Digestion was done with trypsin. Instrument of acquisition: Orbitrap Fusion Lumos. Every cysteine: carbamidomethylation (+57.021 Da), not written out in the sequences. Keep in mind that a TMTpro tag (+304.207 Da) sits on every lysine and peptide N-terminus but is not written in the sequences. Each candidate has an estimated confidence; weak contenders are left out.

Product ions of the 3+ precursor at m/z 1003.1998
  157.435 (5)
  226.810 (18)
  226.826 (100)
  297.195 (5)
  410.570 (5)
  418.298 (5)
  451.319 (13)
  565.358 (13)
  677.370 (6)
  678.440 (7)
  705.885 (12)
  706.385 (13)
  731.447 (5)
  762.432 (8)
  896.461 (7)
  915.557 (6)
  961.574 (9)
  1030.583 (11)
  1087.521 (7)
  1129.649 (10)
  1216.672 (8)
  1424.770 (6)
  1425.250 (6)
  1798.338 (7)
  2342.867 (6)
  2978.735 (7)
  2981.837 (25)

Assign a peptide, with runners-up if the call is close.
{"LQQAGIDVSHGLMMSEAEQLNK": "very high"}

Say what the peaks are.
451.319	y1
565.358	y2
678.440	y3
896.461	y13^2
418.298	b1
915.557	b6
1030.583	b7
1129.649	b8
1216.672	b9
677.370	b10^2
705.885	b11^2
762.432	b12^2
706.385	b11^2 13C